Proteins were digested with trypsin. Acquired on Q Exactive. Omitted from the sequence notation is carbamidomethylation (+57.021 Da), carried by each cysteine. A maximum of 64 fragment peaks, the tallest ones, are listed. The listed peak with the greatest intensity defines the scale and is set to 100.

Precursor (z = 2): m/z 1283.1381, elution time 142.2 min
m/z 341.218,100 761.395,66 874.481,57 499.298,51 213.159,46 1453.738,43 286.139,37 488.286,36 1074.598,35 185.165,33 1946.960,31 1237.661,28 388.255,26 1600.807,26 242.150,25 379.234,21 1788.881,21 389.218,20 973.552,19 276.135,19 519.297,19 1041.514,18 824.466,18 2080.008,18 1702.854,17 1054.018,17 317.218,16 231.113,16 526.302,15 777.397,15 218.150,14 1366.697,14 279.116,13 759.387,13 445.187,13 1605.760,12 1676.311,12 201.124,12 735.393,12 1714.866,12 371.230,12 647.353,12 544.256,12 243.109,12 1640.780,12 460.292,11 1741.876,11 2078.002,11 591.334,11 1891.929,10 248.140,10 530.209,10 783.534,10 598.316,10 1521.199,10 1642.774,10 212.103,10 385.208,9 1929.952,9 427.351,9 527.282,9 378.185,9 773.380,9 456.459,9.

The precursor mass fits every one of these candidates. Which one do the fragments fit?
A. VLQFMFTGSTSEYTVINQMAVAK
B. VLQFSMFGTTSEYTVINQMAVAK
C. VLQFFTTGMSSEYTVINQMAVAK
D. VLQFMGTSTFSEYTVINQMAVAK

The answer is D, VLQFMGTSTFSEYTVINQMAVAK.

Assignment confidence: almost certain, 99%
Annotated peaks: 185.165 (a2), 201.124 (y2-NH3), 213.159 (b2), 218.150 (y2), 242.150 (internal LQ), 243.109 (internal NQ), 248.140 (internal QF-CO), 276.135 (internal QF), 279.116 (internal FM), 317.218 (y3), 341.218 (b3), 371.230 (y4-NH3), 388.255 (y4), 389.218 (internal LQF), 445.187 (internal NQMA), 460.292 (a4), 488.286 (b4), 519.297 (y5), 647.353 (y6), 759.387 (b7-H2O), 761.395 (y7), 777.397 (b7), 874.481 (y8), 973.552 (y9), 1074.598 (y10), 1237.661 (y11), 1366.697 (y12), 1453.738 (y13), 1600.807 (y14), 1788.881 (y16), 1946.960 (y18), 2078.002 (y19)